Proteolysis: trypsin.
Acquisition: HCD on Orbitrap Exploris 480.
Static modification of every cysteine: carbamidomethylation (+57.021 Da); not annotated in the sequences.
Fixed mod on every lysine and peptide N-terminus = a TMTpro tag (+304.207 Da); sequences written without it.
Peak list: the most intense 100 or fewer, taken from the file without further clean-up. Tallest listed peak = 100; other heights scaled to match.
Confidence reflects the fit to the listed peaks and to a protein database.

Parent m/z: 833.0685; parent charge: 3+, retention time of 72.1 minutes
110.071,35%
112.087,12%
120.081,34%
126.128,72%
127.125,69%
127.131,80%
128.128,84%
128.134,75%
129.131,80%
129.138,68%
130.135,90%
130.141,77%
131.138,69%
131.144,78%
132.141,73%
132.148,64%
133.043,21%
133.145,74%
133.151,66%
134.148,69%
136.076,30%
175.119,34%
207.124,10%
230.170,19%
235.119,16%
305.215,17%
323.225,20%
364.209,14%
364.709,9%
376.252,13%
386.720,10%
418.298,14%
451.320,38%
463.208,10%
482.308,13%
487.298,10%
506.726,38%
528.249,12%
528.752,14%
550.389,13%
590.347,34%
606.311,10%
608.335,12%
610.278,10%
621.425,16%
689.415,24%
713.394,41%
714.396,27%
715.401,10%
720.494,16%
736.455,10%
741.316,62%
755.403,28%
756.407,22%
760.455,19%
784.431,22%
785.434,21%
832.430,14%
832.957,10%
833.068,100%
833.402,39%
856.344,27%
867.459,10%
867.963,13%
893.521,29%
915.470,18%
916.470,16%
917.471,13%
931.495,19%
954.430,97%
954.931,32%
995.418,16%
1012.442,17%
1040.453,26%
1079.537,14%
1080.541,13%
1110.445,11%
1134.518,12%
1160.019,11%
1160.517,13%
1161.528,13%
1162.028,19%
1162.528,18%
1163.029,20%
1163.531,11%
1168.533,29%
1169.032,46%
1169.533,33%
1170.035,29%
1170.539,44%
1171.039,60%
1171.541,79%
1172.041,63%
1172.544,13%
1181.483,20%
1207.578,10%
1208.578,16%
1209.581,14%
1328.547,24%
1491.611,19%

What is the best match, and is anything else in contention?
IGDVATQYFADRDMFCAGR
Probability correct: 0.99

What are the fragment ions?
imm(R-17) = 112.087 | imm(F) = 120.081 | reporter ion = 126.128 | reporter ion = 127.125 | reporter ion = 127.131 | reporter ion = 128.128 | reporter ion = 128.134 | reporter ion = 129.131 | reporter ion = 129.138 | reporter ion = 130.135 | reporter ion = 130.141 | reporter ion = 131.138 | reporter ion = 131.144 | reporter ion = 132.141 | reporter ion = 132.148 | imm(C(cam)) = 133.043 | reporter ion = 133.145 | reporter ion = 133.151 | reporter ion = 134.148 | imm(Y) = 136.076 | y1 = 175.119 | intact tag = 305.215 | b1 = 418.298 | y4 = 463.208 | y8^2 = 506.726 | b3 = 590.347 | y5 = 610.278 | b4 = 689.415 | y6 = 741.316 | b5 = 760.455 | parent^3 = 833.068 | parent^3 M+1 = 833.402 | y7 = 856.344 | y16^2 = 954.430 | y16^2 M+1 = 954.931 | y8-17 = 995.418 | y8 = 1012.442 | y18^2 = 1040.453 | y9-17 = 1110.445 | y10-17 = 1181.483 | y11-17 = 1328.547 | y12-17 = 1491.611